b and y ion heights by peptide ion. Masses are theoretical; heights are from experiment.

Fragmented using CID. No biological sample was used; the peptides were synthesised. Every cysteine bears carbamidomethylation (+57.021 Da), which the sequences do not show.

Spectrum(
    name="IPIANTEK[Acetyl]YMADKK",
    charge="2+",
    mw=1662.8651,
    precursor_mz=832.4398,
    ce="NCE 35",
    mass=np.array([275.208, 324.228, 390.235, 395.265, 461.272, 509.308, 527.766, 578.289, 592.312, 602.308, 610.356, 635.311, 637.826, 670.829, 695.340, 727.371, 739.398, 755.376, 759.387, 775.898, 909.504, 925.481, 1054.524, 1072.567, 1155.571, 1203.608, 1269.614, 1274.645, 1340.651, 1389.672, 1453.736, 1517.767, 1550.788]),
    abundance=np.array([110, 30, 50, 50, 60, 40, 30, 10, 120, 70, 40, 50, 20, 180, 30, 130, 60, 130, 40, 1000, 40, 130, 130, 70, 160, 60, 260, 70, 300, 430, 130, 50, 10]),
    annotation=["y2", "b3", "y3", "b4", "y4", "b5", "y8^2", "y9^2", "y5", "b10^2", "b6", "y10^2", "b11^2", "y11^2", "b12^2", "y12^2", "b7", "y6", "b13^2", "y13^2", "b8", "y7", "y8", "b9", "y9", "b10", "y10", "b11", "y11", "b12", "y12", "b13", "y13"]
)

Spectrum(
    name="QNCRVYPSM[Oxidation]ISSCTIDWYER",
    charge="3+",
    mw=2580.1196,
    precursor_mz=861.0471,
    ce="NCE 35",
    mass=np.array([304.162, 327.156, 384.669, 403.139, 411.190, 459.716, 467.225, 559.241, 571.750, 576.750, 615.266, 633.292, 653.304, 658.309, 676.808, 715.324, 720.324, 768.331, 788.842, 800.339, 821.372, 832.358, 850.863, 881.415, 907.405, 962.416, 964.919, 982.463, 1005.457, 1011.950, 1057.958, 1139.490, 1142.494, 1152.492, 1170.016, 1204.011, 1227.038, 1229.526, 1265.577, 1316.558, 1352.609, 1429.642]),
    abundance=np.array([56, 37, 37, 37, 37, 37, 241, 56, 93, 315, 74, 296, 296, 167, 148, 111, 148, 704, 167, 296, 778, 204, 74, 1000, 315, 185, 148, 278, 56, 37, 241, 241, 185, 74, 56, 111, 19, 315, 56, 370, 37, 93]),
    annotation=["y2", "y4^2", "y5^2", "b3", "b6^2", "b7^2", "y3", "b4", "y8^2", "b9^2", "y9^2", "b10^2", "y4", "b5", "b11^2", "y11^2", "b12^2", "y5", "y12^2", "b13^2", "b6", "y13^2", "b14^2", "y6", "b15^2", "y15^2", "b16^2", "y7", "b8", "y16^2", "b17^2", "b18^2", "y8", "b9", "y18^2", "b19^2", "y19^2", "y9", "b10", "y10", "b11", "y11"]
)

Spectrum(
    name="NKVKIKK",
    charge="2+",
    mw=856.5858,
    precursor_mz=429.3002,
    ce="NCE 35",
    mass=np.array([147.113, 243.145, 275.208, 308.231, 342.214, 356.247, 372.279, 388.292, 470.309, 516.387, 583.393, 615.455, 711.488, 743.550]),
    abundance=np.array([270, 340, 110, 10, 350, 450, 130, 130, 110, 440, 220, 1000, 760, 30]),
    annotation=["y1", "b2", "y2", "y5^2", "b3", "b6^2", "y6^2", "y3", "b4", "y4", "b5", "y5", "b6", "y6"]
)

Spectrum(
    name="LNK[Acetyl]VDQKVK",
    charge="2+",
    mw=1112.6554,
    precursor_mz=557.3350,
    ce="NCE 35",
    mass=np.array([228.134, 246.181, 358.719, 374.276, 398.240, 434.748, 443.771, 484.282, 497.308, 500.793, 502.335, 612.335, 617.362, 716.430, 740.394, 868.489, 886.536, 967.557, 1000.579]),
    abundance=np.array([180, 150, 20, 140, 970, 80, 550, 150, 310, 860, 650, 300, 750, 1000, 180, 160, 590, 730, 50]),
    annotation=["b2", "y2", "y6^2", "y3", "b3", "b7^2", "y7^2", "b8^2", "b4", "y8^2", "y4", "b5", "y5", "y6", "b6", "b7", "y7", "b8", "y8"]
)

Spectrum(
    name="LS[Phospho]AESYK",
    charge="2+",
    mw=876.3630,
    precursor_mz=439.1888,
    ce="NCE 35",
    mass=np.array([147.113, 263.629, 281.090, 299.148, 310.176, 352.127, 382.647, 397.208, 481.169, 526.251, 568.201, 597.288, 731.265, 764.286]),
    abundance=np.array([120, 30, 440, 40, 140, 40, 210, 540, 210, 280, 50, 1000, 30, 630]),
    annotation=["y1", "y4^2", "b2", "y5^2", "y2", "b3", "y6^2", "y3", "b4", "y4", "b5", "y5", "b6", "y6"]
)

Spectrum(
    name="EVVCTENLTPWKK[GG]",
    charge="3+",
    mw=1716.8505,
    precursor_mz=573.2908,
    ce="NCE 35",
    mass=np.array([229.118, 328.187, 336.695, 387.219, 389.251, 443.761, 500.782, 565.304, 615.828, 672.383, 695.843, 718.308, 729.358, 745.377, 773.430, 832.351, 886.515, 945.435]),
    abundance=np.array([30, 15, 433, 209, 30, 45, 75, 90, 627, 552, 1000, 15, 15, 373, 75, 30, 15, 30]),
    annotation=["b2", "b3", "y4^2", "y5^2", "y2", "y6^2", "y7^2", "y8^2", "y9^2", "y4", "y10^2", "b6", "b12^2", "y11^2", "y5", "b7", "y6", "b8"]
)

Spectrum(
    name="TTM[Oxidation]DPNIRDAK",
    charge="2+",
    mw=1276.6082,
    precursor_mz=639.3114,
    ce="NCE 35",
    mass=np.array([203.103, 218.150, 333.177, 350.138, 407.233, 464.746, 465.165, 489.278, 530.740, 538.264, 562.218, 566.259, 588.788, 602.362, 716.405, 789.345, 813.458, 928.485, 945.446, 1060.473, 1075.520, 1131.510]),
    abundance=np.array([20, 130, 10, 20, 70, 10, 370, 60, 20, 110, 10, 30, 50, 30, 10, 30, 1000, 70, 20, 400, 20, 80]),
    annotation=["b2", "y2", "y3", "b3", "y7^2", "y8^2", "b4", "y4", "b9^2", "y9^2", "b5", "b10^2", "y10^2", "y5", "y6", "b7", "y7", "y8", "b8", "b9", "y9", "b10"]
)

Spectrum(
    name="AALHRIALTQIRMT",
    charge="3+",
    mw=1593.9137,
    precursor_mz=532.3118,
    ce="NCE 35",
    mass=np.array([251.106, 256.166, 260.649, 275.166, 324.679, 331.708, 367.227, 375.202, 393.224, 407.207, 423.769, 431.744, 467.263, 474.293, 520.291, 523.805, 538.322, 549.326, 594.864, 601.856, 648.350, 662.410, 670.385, 672.915, 726.927, 733.447, 738.435, 749.397, 762.446, 846.531, 862.482, 933.519, 947.578, 1046.603]),
    abundance=np.array([30, 40, 20, 40, 20, 200, 510, 110, 60, 100, 540, 40, 80, 260, 650, 370, 50, 40, 110, 330, 330, 80, 1000, 90, 750, 130, 400, 340, 60, 120, 170, 60, 20, 10]),
    annotation=["y2", "b3", "y4^2", "b5^2", "y5^2", "b6^2", "b7^2", "y6^2", "b4", "y3", "b8^2", "y7^2", "y8^2", "b9^2", "y4", "y9^2", "b10^2", "b5", "b11^2", "y10^2", "y5", "b6", "y11^2", "b12^2", "y12^2", "b7", "b13^2", "y6", "y13^2", "b8", "y7", "y8", "b9", "y9"]
)

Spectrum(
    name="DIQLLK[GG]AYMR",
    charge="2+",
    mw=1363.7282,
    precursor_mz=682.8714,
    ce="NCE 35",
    mass=np.array([229.118, 306.159, 357.177, 391.703, 413.245, 448.245, 469.223, 470.261, 504.787, 540.260, 568.816, 583.345, 595.816, 625.358, 782.398, 825.483, 895.482, 896.520, 1008.566, 1059.583, 1136.625, 1190.624]),
    abundance=np.array([80, 220, 400, 20, 10, 40, 510, 680, 20, 730, 370, 500, 20, 510, 1000, 150, 610, 360, 440, 150, 90, 160]),
    annotation=["b2", "y2", "b3", "y5^2", "b6^2", "y6^2", "y3", "b4", "y7^2", "y4", "y8^2", "b5", "b9^2", "y9^2", "y5", "b6", "y6", "b7", "y7", "b8", "y8", "b9"]
)